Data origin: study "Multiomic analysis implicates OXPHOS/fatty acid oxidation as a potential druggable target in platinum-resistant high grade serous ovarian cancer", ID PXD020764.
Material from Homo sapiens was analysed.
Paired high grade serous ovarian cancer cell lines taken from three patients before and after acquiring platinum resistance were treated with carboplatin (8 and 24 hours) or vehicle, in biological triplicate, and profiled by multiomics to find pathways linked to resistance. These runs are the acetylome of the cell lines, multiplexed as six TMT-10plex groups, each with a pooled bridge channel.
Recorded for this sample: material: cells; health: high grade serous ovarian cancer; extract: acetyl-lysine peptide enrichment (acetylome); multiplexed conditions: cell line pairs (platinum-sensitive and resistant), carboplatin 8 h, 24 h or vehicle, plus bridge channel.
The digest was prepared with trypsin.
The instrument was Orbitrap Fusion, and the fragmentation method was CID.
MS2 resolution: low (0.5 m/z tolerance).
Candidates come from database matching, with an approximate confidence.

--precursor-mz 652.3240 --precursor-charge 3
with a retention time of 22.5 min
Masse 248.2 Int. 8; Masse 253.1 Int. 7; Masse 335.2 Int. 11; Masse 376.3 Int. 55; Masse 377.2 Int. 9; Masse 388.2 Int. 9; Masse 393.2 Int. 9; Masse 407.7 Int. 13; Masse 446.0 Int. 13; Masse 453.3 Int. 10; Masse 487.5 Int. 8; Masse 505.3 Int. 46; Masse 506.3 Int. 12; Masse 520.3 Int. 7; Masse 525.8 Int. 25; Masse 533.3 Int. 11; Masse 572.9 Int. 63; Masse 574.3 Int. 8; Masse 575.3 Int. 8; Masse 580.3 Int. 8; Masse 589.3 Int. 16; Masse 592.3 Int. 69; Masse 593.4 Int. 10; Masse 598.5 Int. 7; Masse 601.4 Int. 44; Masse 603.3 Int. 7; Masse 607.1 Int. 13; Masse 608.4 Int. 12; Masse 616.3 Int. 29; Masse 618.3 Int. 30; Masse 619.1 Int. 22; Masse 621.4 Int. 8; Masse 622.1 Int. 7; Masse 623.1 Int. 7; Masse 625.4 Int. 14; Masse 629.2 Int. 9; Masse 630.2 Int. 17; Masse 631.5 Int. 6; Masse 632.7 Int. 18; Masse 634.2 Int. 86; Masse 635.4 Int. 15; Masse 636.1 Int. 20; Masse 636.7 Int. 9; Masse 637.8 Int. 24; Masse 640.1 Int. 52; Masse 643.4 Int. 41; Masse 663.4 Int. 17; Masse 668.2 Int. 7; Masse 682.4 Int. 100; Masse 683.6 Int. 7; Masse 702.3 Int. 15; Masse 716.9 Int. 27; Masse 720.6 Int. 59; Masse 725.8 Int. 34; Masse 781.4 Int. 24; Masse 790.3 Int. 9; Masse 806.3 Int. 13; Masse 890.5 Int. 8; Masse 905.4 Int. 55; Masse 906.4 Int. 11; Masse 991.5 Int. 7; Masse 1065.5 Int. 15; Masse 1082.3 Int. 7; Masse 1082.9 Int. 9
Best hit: [+229.1629]-C[+57.0215]AQGC[+57.0215]VC[+57.0215]K[+42.0106]GASEK[+229.1629]
Chance of being right: 0.99
Modifications: a TMT 6/10/11-plex tag on the N-terminus, carbamidomethylation on C1, carbamidomethylation on C5, carbamidomethylation on C7, acetylation on K8 and a TMT 6/10/11-plex tag on K13
Monoisotopic mass: 1953.9476 Da
Mass error: +1.3 ppm
Share of listed intensity explained: 53%
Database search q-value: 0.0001
Order taken from the database: C1-Q3, G4-C5
Fragment annotation:
Masse 248.2 Int. 8 <unknown>; Masse 253.1 Int. 7 <y2++>; Masse 335.2 Int. 11 <unknown>; Masse 376.3 Int. 55 <y1>; Masse 377.2 Int. 9 <y1 iso1>; Masse 388.2 Int. 9 <unknown>; Masse 393.2 Int. 9 <unknown>; Masse 407.7 Int. 13 <unknown>; Masse 446.0 Int. 13 <y6++>; Masse 453.3 Int. 10 <b6++>; Masse 487.5 Int. 8 <unknown>; Masse 505.3 Int. 46 <y2>; Masse 506.3 Int. 12 <y2 iso1>; Masse 520.3 Int. 7 <unknown>; Masse 525.8 Int. 25 <y7++>; Masse 533.3 Int. 11 <b7++>; Masse 572.9 Int. 63 <unknown>; Masse 574.3 Int. 8 <y3-H2O>; Masse 575.3 Int. 8 <unknown>; Masse 580.3 Int. 8 <unknown>; Masse 589.3 Int. 16 <b3>; Masse 592.3 Int. 69 <y3>; Masse 593.4 Int. 10 <y3 iso1>; Masse 598.5 Int. 7 <unknown>; Masse 601.4 Int. 44 <unknown>; Masse 603.3 Int. 7 <unknown>; Masse 607.1 Int. 13 <unknown>; Masse 608.4 Int. 12 <unknown>; Masse 616.3 Int. 29 <unknown>; Masse 618.3 Int. 30 <b8++>; Masse 619.1 Int. 22 <unknown>; Masse 621.4 Int. 8 <unknown>; Masse 622.1 Int. 7 <unknown>; Masse 623.1 Int. 7 <unknown>; Masse 625.4 Int. 14 <unknown>; Masse 629.2 Int. 9 <unknown>; Masse 630.2 Int. 17 <unknown>; Masse 631.5 Int. 6 <unknown>; Masse 632.7 Int. 18 <unknown>; Masse 634.2 Int. 86 <unknown>; Masse 635.4 Int. 15 <unknown>; Masse 636.1 Int. 20 <unknown>; Masse 636.7 Int. 9 <unknown>; Masse 637.8 Int. 24 <b9-H2O++>; Masse 640.1 Int. 52 <unknown>; Masse 643.4 Int. 41 <unknown>; Masse 663.4 Int. 17 <y4>; Masse 668.2 Int. 7 <unknown>; Masse 682.4 Int. 100 <b10++>; Masse 683.6 Int. 7 <unknown>; Masse 702.3 Int. 15 <unknown>; Masse 716.9 Int. 27 <b11-H2O++>; Masse 720.6 Int. 59 <y5>; Masse 725.8 Int. 34 <b11++>; Masse 781.4 Int. 24 <b12-H2O++>; Masse 790.3 Int. 9 <b12++>; Masse 806.3 Int. 13 <b5>; Masse 890.5 Int. 8 <y6>; Masse 905.4 Int. 55 <b6>; Masse 906.4 Int. 11 <b6 iso1>; Masse 991.5 Int. 7 <unknown>; Masse 1065.5 Int. 15 <b7>; Masse 1082.3 Int. 7 <unknown>; Masse 1082.9 Int. 9 <unknown>